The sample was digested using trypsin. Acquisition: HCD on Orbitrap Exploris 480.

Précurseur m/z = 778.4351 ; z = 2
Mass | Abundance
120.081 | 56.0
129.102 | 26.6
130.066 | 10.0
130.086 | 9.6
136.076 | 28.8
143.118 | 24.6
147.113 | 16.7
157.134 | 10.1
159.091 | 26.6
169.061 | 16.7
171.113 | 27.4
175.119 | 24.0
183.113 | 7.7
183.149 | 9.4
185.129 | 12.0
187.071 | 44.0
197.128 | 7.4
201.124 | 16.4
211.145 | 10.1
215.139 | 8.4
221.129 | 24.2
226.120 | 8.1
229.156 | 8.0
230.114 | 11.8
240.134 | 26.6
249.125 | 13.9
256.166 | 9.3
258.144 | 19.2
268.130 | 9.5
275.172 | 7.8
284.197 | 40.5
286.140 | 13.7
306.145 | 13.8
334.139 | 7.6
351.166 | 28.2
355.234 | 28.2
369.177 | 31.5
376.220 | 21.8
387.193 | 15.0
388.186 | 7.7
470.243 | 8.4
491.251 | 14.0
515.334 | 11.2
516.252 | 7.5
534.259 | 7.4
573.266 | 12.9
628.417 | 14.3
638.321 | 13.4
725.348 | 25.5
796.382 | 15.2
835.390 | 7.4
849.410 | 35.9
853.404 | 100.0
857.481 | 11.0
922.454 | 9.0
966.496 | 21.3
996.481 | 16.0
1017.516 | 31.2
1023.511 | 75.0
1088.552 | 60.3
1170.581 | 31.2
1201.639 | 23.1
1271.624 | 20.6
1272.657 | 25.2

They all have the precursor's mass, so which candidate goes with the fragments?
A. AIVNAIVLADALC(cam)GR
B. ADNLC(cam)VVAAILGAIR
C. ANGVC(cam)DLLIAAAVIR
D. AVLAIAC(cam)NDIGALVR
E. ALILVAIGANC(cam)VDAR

D
The number of matched b and y ions is 4 for A, 2 for B, 1 for C, 10 for D and 2 for E.

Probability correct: 99%
Fragment assignments: a2 at 143.12; b2 at 171.11; y1 at 175.12; internal AIA at 256.17; b3 at 284.20; b4 at 355.23; y5 at 515.33; y6 at 628.42; y8 at 857.48; y9 at 1017.52; y10 at 1088.55; y11 at 1201.64
Likely co-fragmented peptide: EGVTFGIGASFDTQK [z=2] - y1 at 147.11; b2 at 187.07; y2 at 275.17; b3 at 286.14; y3 at 376.22; b5 at 534.26; y6 at 725.35; y7 at 796.38; y8 at 853.40; y9 at 966.50; y10 at 1023.51; y11 at 1170.58; y12 at 1271.62